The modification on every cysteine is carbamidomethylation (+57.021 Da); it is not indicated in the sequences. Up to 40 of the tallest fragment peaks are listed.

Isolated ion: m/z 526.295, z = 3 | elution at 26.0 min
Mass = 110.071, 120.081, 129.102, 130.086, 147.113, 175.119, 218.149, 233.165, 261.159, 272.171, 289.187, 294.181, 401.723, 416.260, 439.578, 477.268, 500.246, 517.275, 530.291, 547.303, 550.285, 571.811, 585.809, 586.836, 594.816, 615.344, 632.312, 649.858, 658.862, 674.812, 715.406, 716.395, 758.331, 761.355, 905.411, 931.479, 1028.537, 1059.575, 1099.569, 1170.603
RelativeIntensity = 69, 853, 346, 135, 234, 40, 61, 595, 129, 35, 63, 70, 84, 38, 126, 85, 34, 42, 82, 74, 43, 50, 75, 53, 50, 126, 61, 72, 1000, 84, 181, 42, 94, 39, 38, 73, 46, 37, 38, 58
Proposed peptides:
- FLSGLKEERVEAAK | 99%
Modified residues: none; Molecular formula: C70H117N19O22; Observed mass: 1575.863 Da; Residues whose order the peaks leave open: E8-E11
Identified fragments:
658.862 → y12++
120.081 → immonium F
233.165 → a2
129.102 → y1-H2O
147.113 → y1
715.406 → y13++
130.086 → y1-NH3
261.159 → b2
439.578 → y12+++
615.344 → y11++
477.268 → y13+++
401.723 → y7++
530.291 → y9++
931.479 → y8
649.858 → y12-H2O++
289.187 → y3
218.149 → y2
586.836 → y10++
571.811 → b10-NH3++
1059.575 → y9

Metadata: Proteins were cut into peptides with trypsin. Mass spectrometer used: Q Exactive HF.